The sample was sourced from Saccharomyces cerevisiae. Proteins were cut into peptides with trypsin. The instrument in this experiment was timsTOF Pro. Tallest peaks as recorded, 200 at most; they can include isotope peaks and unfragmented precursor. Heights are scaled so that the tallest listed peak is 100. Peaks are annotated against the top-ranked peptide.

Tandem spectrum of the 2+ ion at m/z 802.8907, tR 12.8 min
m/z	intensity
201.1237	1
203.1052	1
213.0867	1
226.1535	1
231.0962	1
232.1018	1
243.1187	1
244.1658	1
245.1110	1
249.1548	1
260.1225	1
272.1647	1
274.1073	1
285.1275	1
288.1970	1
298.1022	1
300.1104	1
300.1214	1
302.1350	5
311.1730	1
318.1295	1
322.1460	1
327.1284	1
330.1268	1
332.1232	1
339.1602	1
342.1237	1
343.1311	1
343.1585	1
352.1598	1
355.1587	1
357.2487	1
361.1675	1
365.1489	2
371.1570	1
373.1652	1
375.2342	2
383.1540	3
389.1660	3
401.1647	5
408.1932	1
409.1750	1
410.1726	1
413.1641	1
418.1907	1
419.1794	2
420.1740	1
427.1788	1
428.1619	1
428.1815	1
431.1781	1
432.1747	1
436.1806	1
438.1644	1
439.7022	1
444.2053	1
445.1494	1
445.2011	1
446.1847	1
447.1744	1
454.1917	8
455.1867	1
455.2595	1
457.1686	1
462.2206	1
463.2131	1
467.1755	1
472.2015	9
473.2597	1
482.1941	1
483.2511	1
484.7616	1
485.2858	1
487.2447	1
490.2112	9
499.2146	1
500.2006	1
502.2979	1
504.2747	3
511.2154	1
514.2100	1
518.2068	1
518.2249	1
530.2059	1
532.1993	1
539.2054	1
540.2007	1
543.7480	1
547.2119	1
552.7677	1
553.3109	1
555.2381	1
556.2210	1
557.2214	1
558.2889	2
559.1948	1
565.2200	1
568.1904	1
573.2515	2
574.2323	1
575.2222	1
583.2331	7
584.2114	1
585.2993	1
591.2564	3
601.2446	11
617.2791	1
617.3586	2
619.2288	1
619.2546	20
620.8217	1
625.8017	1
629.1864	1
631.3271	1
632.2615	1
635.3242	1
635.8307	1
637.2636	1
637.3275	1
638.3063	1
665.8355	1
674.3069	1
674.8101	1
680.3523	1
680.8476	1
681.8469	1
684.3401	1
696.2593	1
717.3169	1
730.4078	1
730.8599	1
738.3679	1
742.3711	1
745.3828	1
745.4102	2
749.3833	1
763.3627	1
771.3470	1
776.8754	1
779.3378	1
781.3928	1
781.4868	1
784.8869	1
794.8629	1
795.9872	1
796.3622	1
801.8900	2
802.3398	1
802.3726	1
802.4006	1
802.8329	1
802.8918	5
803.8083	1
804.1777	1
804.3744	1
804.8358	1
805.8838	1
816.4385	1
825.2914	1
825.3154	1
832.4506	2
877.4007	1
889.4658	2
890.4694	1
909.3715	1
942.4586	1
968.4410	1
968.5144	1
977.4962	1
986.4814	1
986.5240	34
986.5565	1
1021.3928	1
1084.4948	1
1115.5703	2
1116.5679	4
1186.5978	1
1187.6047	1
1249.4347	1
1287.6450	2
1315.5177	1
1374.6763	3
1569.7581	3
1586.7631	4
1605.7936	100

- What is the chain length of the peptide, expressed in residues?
  15 amino acid residues.

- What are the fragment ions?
  y2 288.1970, y3 375.2342, y4 504.2747, y5 617.3586, y6 745.4102, y7 832.4506, y8 889.4658, y9 986.5240, y10 1115.5703, y10++ 558.2889, y11 1186.5978, y12 1287.6450, y13 1374.6763, y14++ 738.3679, b2 231.0962, b3 318.1295, b4 419.1794, b5 490.2112, b6 619.2546, y4-NH3 487.2447, y9-H2O 968.5144, y9-H2O++ 484.7616, y11-NH3++ 585.2993, y12-H2O++ 635.3242, b2-H2O 213.0867, b3-H2O 300.1214, b4-H2O 401.1647, b5-H2O 472.2015, b6-H2O 601.2446, a2 203.1052, a5 462.2206, a6 591.2564, precursor++ 802.8918, internal SL 201.1237, internal STA 260.1225, internal TAE 302.1350, internal AEPG 355.1587, internal TSTA 361.1675, internal EPGS 371.1570, internal STAE 389.1660, internal PGSQI 483.2511, y12-H2O++ iso1 635.8307, y8 iso1 890.4694, y11 iso1 1187.6047

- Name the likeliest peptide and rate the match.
  ETSTAEPGSQIESLR - firm

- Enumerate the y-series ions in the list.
  y2, y3, y4, y5, y6, y7, y8, y9, y10, y11, y12, y13 and y14.

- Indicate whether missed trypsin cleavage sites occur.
  None present.

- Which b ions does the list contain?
  b2, b3, b4, b5 and b6.

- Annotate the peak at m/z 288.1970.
  The peak at m/z 288.1970 is assigned to y2, which represents the last 2 residues (LR), charge 1+.